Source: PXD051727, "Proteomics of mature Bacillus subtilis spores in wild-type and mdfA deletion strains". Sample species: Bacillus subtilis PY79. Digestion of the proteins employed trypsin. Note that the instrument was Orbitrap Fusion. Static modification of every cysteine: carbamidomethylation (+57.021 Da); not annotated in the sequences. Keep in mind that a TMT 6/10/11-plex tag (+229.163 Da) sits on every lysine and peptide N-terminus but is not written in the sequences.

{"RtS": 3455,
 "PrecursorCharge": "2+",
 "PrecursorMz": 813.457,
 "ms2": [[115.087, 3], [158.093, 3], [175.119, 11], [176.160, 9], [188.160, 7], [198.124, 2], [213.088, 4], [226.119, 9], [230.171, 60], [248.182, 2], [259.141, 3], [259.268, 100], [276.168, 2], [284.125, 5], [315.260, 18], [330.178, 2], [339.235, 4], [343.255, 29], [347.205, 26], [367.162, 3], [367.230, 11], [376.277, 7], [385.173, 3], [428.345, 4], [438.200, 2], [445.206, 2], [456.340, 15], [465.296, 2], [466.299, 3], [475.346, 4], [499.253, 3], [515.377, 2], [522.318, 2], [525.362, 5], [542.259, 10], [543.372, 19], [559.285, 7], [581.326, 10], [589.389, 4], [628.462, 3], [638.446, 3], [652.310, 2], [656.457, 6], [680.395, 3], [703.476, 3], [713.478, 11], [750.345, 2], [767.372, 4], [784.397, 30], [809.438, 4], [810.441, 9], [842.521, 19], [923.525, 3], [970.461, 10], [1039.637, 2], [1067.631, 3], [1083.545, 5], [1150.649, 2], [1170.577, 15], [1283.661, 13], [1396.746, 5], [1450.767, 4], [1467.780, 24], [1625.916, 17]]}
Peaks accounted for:
| m/z | ion |
|---|---|
| 175.119 | y1 |
| 276.168 | y2 |
| 347.205 | y3 |
| 559.285 | y5 |
| 784.397 | y7 |
| 970.461 | y9 |
| 1083.545 | y10 |
| 1170.577 | y11 |
| 1283.661 | y12 |
| 343.255 | b1 |
| 456.340 | b2 |
| 543.372 | b3 |
| 656.457 | b4 |
| 713.478 | b5 |
| 842.521 | b6 |
| 1067.631 | b8 |
| 158.093 | y1-NH3 |
| 259.141 | y2-NH3 |
| 330.178 | y3-NH3 |
| 445.206 | y4-NH3 |
| 542.259 | y5-NH3 |
| 767.372 | y7-NH3 |
| 525.362 | b3-H2O |
| 638.446 | b4-H2O |
| 315.260 | a1 |
| 428.345 | a2 |
| 515.377 | a3 |
| 628.462 | a4 |
| 1039.637 | a8 |
| 1625.916 | p |
| 198.124 | internal PQ-CO |
| 213.088 | internal PD |
| 226.119 | internal PQ |
| 284.125 | internal GEP |
| 385.173 | internal PDAT |
| 438.200 | internal PQPD |
| 230.171 | intact tag |
Proposed sequence: LISIGEPQPDATR (0.99)
Modified residues: only the fixed ones | Formula: C68[13C]4H121N18[15N]O23 | Backbone bonds with an ion: 10 of 12 | Taxon: Bacillus subtilis | Observed mass: 1624.899 Da